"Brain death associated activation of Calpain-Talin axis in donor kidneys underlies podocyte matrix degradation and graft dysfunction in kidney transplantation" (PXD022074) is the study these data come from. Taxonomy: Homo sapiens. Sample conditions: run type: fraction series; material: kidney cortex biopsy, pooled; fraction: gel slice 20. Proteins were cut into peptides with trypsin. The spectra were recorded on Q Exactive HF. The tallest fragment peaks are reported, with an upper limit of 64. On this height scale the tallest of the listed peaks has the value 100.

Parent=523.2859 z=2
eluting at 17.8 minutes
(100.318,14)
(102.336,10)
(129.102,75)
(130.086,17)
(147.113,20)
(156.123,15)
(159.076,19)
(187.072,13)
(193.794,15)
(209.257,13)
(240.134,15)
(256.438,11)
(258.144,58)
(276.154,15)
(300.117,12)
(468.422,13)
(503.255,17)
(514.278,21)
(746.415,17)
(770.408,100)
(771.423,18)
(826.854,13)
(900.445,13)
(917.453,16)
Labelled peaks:
147.113,y1+ +K
276.154,y2+ +E
746.415,y6+
187.072,b2+ +GE
770.408,b7+
129.102,y1-H2O+
130.086,y1-NH3+
258.144,y2-H2O+
159.076,a2+
514.278,prec-H2O++
Match: GEIARKDEK
Assignment confidence: 80%
Other contenders: KENERIEK (15%)
Precursor neutral mass: 1044.557 Da